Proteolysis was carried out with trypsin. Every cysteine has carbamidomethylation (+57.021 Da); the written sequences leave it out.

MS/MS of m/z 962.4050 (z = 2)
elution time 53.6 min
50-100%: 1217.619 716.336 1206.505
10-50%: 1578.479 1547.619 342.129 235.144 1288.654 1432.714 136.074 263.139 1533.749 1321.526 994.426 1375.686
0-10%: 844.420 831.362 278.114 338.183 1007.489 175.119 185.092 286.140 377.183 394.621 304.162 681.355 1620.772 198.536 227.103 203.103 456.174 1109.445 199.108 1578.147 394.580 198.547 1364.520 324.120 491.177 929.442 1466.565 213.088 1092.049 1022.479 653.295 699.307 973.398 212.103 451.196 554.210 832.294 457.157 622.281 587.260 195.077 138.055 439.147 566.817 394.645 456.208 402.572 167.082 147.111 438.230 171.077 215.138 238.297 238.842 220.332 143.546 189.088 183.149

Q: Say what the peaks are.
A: 136.074 is imm. Y, 175.119 is y1, 185.092 is int. DP-CO, 199.108 is int. PE-CO, 212.103 is int. NP, 213.088 is int. DP, 227.103 is int. PE, 235.144 is a2, 263.139 is b2, 278.114 is int. YN, 304.162 is y2, 324.120 is int. PED-H2O, 342.129 is int. PED, 377.183 is b3, 456.174 is int. NPED, 457.157 is int. EDPD, 491.177 is int. DPDY, 554.210 is int. PEDPD, 699.307 is y5-NH3, 716.336 is y5, 831.362 is y6, 994.426 is y7, 1109.445 is y8, 1206.505 is y9, 1321.526 is y10, 1547.619 is y12

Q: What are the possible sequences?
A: VYNPEDPDYDPWEER, 0.99
Another precursor seems to contribute: TTTSTGSAPLYYTIEYR [z=2] - 203.103 is b2, 338.183 is y2, 681.355 is y5, 844.420 is y6, 1007.489 is y7, 1217.619 is y9, 1288.654 is y10, 1375.686 is y11, 1432.714 is y12, 1533.749 is y13